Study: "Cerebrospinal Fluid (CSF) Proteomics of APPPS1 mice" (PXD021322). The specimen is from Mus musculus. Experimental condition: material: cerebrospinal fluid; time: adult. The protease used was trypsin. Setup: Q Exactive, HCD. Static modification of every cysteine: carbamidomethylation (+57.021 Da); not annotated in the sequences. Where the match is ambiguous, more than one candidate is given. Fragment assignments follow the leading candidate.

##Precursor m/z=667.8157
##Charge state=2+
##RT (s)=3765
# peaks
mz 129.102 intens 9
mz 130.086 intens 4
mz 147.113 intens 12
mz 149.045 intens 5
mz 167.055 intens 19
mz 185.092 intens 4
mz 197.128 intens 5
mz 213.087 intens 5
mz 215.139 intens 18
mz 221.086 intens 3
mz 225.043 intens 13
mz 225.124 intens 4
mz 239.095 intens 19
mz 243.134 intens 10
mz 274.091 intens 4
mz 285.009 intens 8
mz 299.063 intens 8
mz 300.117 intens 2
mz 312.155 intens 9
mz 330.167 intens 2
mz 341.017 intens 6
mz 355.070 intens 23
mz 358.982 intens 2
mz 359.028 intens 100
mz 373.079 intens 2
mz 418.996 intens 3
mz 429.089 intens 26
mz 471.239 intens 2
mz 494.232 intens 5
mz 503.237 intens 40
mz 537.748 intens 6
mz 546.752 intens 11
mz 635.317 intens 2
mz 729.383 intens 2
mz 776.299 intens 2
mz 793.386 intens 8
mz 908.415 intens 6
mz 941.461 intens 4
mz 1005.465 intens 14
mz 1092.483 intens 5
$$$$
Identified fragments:
129.102 → y1-H2O
130.086 → y1-NH3
147.113 → y1
215.139 → a2
225.124 → b2-H2O
243.134 → b2
300.117 → SPD internal
312.155 → b3-H2O
330.167 → b3
471.239 → y9-CH4SO²⁺
494.232 → y9-H2O²⁺
503.237 → y9²⁺
537.748 → y10-H2O²⁺
546.752 → y10²⁺
635.317 → y5
729.383 → y7-CH4SO
793.386 → y7
908.415 → y8
1005.465 → y9
Sequences that fit:
1. ELSPDGTM[+15.9949]NQVK, 99%
Theoretical neutral mass: 1333.6184 Da
Precursor mass error: -1.1 ppm
Intensity explained: 38%
Bonds covered: 6 of 11
Organism: Mus musculus
Neutral mass: 1333.617 Da